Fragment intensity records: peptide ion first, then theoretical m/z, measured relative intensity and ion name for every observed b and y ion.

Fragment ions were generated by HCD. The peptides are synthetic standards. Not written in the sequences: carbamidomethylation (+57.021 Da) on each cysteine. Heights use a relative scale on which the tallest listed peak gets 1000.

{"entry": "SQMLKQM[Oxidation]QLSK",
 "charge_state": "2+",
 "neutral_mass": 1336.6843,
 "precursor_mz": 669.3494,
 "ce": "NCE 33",
 "masses": [147.113,216.098,234.145,347.138,347.229,439.742,460.222,475.287,552.781,561.804,588.317,596.297,622.323,625.833,716.376,750.381,863.411,878.476,991.560,1104.554,1122.601,1191.586],
 "heights": [133,1000,340,469,84,39,84,52,7,118,30,7,88,26,70,174,40,281,161,54,173,11],
 "label": ["y1","b2","y2","b3","y3","y7^2","b4","y4","b9^2","y9^2","b5","b10^2","y5","y10^2","b6","y6","b7","y7","y8","b9","y9","b10"]}

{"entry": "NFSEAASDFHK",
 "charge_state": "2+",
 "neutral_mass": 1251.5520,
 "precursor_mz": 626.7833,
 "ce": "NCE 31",
 "masses": [147.113,262.119,284.172,349.151,431.240,478.193,496.228,546.267,569.762,633.299,704.336,775.373,904.416,991.448],
 "heights": [236,444,177,72,131,33,76,35,67,201,282,429,280,1000],
 "label": ["y1","b2","y2","b3","y3","b4","y9^2","y4","y10^2","y5","y6","y7","y8","y9"]}

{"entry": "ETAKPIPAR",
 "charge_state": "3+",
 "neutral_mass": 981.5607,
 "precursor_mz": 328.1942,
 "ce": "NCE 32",
 "masses": [172.108,175.119,246.156,343.209,430.230,456.293,527.282,553.346],
 "heights": [121,584,246,1000,31,28,20,208],
 "label": ["y3^2","y1","y2","y3","b4","y4","b5","y5"]}

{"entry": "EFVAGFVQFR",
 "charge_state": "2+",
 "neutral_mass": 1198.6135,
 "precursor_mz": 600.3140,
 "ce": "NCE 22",
 "masses": [175.119,277.118,322.187,348.695,376.187,412.724,447.224,450.246,462.259,504.245,535.793,549.314,651.314,696.383,750.382,753.404,824.441,878.441,923.510,1025.509,1070.578],
 "heights": [56,732,149,21,400,139,150,312,230,50,30,471,55,237,26,1000,914,9,321,5,3],
 "label": ["y1","b2","y2","y5^2","b3","y7^2","b4","y3","y8^2","b5","y9^2","y4","b6","y5","b7","y6","y7","b8","y8","b9","y9"]}

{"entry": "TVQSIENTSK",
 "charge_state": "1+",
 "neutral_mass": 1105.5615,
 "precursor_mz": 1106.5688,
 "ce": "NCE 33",
 "masses": [201.123,234.145,329.182,335.193,416.214,449.235,529.298,578.278,658.341,691.362,772.384,778.394,873.431,906.453,1005.521],
 "heights": [241,183,553,267,612,889,107,1000,168,286,60,618,140,406,54],
 "label": ["b2","y2","b3","y3","b4","y4","b5","y5","b6","y6","b7","y7","b8","y8","y9"]}

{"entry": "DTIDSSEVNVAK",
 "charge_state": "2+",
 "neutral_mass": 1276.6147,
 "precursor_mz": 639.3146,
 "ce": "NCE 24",
 "masses": [147.113,217.082,218.150,317.218,330.166,417.222,431.261,445.193,530.330,531.277,532.225,659.372,746.404,833.436,948.463,1060.479,1061.547],
 "heights": [49,271,88,19,58,17,71,92,79,188,52,92,214,410,1000,39,280],
 "label": ["y1","b2","y2","y3","b3","y8^2","y4","b4","y5","y10^2","b5","y6","y7","y8","y9","b10","y10"]}

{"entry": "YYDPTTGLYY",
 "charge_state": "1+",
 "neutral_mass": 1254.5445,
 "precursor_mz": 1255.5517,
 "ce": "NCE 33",
 "masses": [327.134,345.145,442.161,539.214,616.298,640.261,717.345,741.309,798.330,814.398,911.415,929.425,1074.478],
 "heights": [253,566,1000,44,94,118,27,209,529,658,911,23,172],
 "label": ["b2","y2","b3","b4","y5","b5","y6","b6","b7","y7","b8","y8","b9"]}

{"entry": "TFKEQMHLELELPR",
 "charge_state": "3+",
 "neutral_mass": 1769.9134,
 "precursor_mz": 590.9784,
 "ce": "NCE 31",
 "masses": [175.119,249.123,272.172,385.256,451.713,503.788,506.261,514.298,569.308,572.776,627.382,633.337,634.320,697.858,756.425,761.906,765.360,835.440,869.509,902.419,1006.568,1137.609],
 "heights": [117,186,110,154,234,112,158,144,106,94,304,44,42,351,459,1000,63,79,296,60,114,57],
 "label": ["y1","b2","y2","y3","b7^2","y8^2","b4","y4","y9^2","b9^2","y5","y10^2","b5","y11^2","y6","y12^2","b6","y13^2","y7","b7","y8","y9"]}

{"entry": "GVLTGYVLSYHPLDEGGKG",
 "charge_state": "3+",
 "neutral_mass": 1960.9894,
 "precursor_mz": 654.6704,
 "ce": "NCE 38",
 "masses": [131.081,157.097,204.134,261.156,270.181,318.177,371.229,386.695,447.220,455.225,562.247,580.273,636.815,675.331,686.349,772.384,796.391,909.442,1072.506,1159.538,1272.622,1371.690],
 "heights": [26,401,155,85,153,190,87,27,205,172,152,48,95,92,49,1000,31,195,73,175,165,52],
 "label": ["y3^2","b2","y2","y3","b3","y4","b4","y8^2","y5","y9^2","y6","y11^2","y12^2","y7","y13^2","y8","y15^2","y9","y10","y11","y12","y13"]}

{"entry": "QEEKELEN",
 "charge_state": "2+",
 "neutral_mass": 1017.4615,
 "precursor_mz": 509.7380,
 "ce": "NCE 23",
 "masses": [133.061,258.108,262.103,443.711,632.325,761.368,886.415],
 "heights": [1000,143,221,188,118,324,140],
 "label": ["y1","b2","y2","b7^2","y5","y6","b7"]}

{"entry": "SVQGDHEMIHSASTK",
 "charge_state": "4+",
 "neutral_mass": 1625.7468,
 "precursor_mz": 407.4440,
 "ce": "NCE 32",
 "masses": [147.113,187.108,248.160,315.664,335.193,380.854,406.230,419.196,438.203,493.262,570.777,630.321,656.801,743.405,874.445,1003.488],
 "heights": [646,510,330,357,504,187,224,104,159,1000,132,630,161,188,69,106],
 "label": ["y1","b2","y2","y6^2","y3","y10^3","y4","y11^3","y12^3","y5","y10^2","y6","y12^2","y7","y8","y9"]}